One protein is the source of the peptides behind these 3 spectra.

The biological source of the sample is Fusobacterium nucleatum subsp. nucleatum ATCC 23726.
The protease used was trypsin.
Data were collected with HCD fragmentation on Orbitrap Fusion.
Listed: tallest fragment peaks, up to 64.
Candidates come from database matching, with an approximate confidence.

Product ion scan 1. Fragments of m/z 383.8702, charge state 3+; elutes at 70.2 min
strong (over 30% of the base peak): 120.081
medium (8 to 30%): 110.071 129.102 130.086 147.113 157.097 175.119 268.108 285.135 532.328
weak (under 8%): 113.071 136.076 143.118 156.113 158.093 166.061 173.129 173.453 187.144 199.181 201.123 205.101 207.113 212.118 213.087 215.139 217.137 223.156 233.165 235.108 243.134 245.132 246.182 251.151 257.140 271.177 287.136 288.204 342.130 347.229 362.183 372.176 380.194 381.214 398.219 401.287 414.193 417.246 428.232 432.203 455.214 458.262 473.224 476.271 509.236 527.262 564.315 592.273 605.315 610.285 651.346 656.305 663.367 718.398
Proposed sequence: FFHLEETVK
Conf.: confident, 99%
Runners-up: none close
Ion assignments: 120.081 = Imm-F, 285.135 = internal-FH, 110.071 = Imm-H, 147.113 = y1, 130.086 = y1-17, 129.102 = y1-18, 257.140 = internal-FH-28, 251.151 = internal-HL, 432.203 = b3, 173.129 = internal-TV-28, 243.134 = internal-LE, 398.219 = internal-FHL, 223.156 = internal-HL-28, 246.182 = y2, 215.139 = internal-LE-28, 718.398 = y6, 347.229 = y3, 362.183 = internal-HLE-18, 509.236 = internal-HLEE, 428.232 = y7^2, 414.193 = b3-18, 605.315 = y5, 372.176 = internal-LEE, 476.271 = y4, 458.262 = y4-18, 201.123 = internal-TV, 527.262 = internal-FHLE, 473.224 = internal-LEET, 380.194 = internal-HLE

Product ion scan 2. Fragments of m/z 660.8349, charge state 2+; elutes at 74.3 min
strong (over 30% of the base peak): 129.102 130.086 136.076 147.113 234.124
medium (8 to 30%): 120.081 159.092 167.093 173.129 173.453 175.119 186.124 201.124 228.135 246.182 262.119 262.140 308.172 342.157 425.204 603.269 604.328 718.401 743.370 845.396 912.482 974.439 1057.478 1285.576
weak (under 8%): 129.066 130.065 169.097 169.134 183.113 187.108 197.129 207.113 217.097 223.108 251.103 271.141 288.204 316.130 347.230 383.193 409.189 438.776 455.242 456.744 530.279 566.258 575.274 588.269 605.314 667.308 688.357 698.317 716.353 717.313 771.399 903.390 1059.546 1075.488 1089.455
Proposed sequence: NFFH[Carbamidomethyl]LEETVK
Conf.: fairly confident, 90%
Runners-up: none close
Ion assignments: 129.102 = y1-18, 147.113 = y1, 234.124 = a2, 130.086 = y1-17, 120.081 = Imm-F, 603.269 = b4, 974.439 = b7, 912.482 = y7, 246.182 = y2, 262.119 = b2, 718.401 = y6, 845.396 = b6, 1057.478 = b8-18, 716.353 = b5, 456.744 = y7^2, 566.258 = internal-H[Carbamidomethyl]LEE, 605.314 = y5, 575.274 = a4, 409.189 = b3, 688.357 = a5, 455.242 = internal-FH[Carbamidomethyl]L, 530.279 = y8^2, 1075.488 = b8, 347.230 = y3, 1059.546 = y8

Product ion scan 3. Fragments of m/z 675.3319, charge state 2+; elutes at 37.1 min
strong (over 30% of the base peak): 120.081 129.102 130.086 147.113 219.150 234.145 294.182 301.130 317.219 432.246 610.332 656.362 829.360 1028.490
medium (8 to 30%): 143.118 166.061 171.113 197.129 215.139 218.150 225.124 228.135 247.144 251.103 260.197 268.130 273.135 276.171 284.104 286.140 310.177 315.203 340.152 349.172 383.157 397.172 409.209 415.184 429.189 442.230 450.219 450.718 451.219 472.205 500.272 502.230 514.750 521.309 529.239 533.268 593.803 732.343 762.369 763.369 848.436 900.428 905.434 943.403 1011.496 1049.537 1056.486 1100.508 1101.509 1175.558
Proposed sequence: YHQERN[Deamidated]GGIFK
Conf.: confident, 98%
Runners-up: none close
Ion assignments: 147.113 = y1, 294.182 = y2, 120.081 = Imm-F, 129.102 = y1-18, 301.130 = b2, 130.086 = y1-17, 1028.490 = a9, 829.360 = b6, 415.184 = b6^2, 1049.537 = y9, 273.135 = a2, 593.803 = y10^2, 521.309 = y5, 943.403 = b8, 1056.486 = b9, 472.205 = b8^2, 276.171 = y2-18, 228.135 = internal-GGI, 429.189 = b3, 529.239 = internal-QERN[Deamidated]

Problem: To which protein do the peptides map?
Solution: Tyrosine phenol-lyase (tpl, Q8RHM6).

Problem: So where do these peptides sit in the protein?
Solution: NFFHLEETVK (79-88), FFHLEETVK (80-88), YHQERNGGIFK (131-141).

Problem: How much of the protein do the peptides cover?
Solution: Sequence coverage is 5% (21 of 460 residues).